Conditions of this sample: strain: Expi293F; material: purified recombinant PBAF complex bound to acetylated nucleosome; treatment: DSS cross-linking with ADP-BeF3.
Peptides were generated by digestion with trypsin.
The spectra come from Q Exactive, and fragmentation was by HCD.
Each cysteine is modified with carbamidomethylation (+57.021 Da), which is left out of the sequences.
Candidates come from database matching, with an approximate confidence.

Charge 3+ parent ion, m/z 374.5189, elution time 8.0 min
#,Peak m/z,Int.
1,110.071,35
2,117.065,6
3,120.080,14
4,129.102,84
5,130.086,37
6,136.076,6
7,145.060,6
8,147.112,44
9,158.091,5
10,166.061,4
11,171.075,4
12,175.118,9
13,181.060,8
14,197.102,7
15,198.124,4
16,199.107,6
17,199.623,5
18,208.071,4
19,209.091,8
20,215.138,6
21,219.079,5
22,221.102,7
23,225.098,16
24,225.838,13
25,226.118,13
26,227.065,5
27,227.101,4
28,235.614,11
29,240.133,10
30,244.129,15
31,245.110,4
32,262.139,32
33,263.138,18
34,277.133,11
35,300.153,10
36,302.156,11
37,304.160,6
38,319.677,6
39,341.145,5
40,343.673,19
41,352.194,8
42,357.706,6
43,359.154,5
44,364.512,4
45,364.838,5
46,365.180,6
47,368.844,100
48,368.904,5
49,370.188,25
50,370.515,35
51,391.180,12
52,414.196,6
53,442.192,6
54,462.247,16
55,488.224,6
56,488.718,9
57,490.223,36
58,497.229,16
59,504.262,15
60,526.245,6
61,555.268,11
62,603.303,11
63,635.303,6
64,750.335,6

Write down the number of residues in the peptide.
Number of residues: 9.

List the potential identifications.
KDKDMLEDK - near certain

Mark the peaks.
y1-H2O 129.10 | y1-NH3 130.09 | y1 147.11 | b2-H2O 226.12 | b2-NH3 227.10 | b4-NH3^2 235.61 | b2 244.13 | y2-NH3 245.11 | y2 262.14 | internal DKD 359.15 | p-NH3^3 368.84 | y3 391.18 | b8^2 488.22 | y8-NH3^2 488.72 | y8^2 497.23 | y4 504.26 | y5 635.30 | y6 750.34

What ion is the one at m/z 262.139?
m/z: 262.139 | Ion: y2 | Description: the last 2 residues (DK), charge 1+

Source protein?
Bromodomain-containing protein 7 (BRD7, Q9NPI1), residues 297 to 305.

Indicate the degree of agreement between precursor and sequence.
With a calculated m/z of 374.5218, the error comes to -7.6 ppm.

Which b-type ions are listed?
b2 and b8.